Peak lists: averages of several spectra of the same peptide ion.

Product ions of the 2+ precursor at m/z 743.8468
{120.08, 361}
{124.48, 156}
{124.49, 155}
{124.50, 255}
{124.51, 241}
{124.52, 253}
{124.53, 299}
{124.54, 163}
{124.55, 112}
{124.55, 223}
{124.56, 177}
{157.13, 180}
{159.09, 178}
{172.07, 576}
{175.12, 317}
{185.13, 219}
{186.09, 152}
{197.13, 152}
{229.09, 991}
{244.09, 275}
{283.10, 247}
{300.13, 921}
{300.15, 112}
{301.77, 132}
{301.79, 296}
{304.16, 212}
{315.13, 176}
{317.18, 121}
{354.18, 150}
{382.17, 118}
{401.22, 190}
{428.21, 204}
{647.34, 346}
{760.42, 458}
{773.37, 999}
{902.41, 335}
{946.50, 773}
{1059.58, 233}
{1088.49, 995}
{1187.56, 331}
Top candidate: NGGAVWEPWWER
P(correct): 99%
Also possible: none
Mods: none
Formula: C70H91N19O18
Monoisotopic mass: 1485.6789 Da
Explained intensity: 50%
Cleavages seen: 8 of 11
Stretches of unproven order: N1-G2, P8-W10
Fragment annotation:
ion	m/z
y5	773.37
y7	1088.49
b3	229.09
b4	300.13
b2	172.07
y6	902.41
y8	1187.56
y1	175.12
b4-NH3	283.10
y2	304.16
Imm-W	159.09
GGA internal	186.09
b5-NH3	382.17

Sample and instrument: Organism: Escherichia coli. Fragmentation: HCD.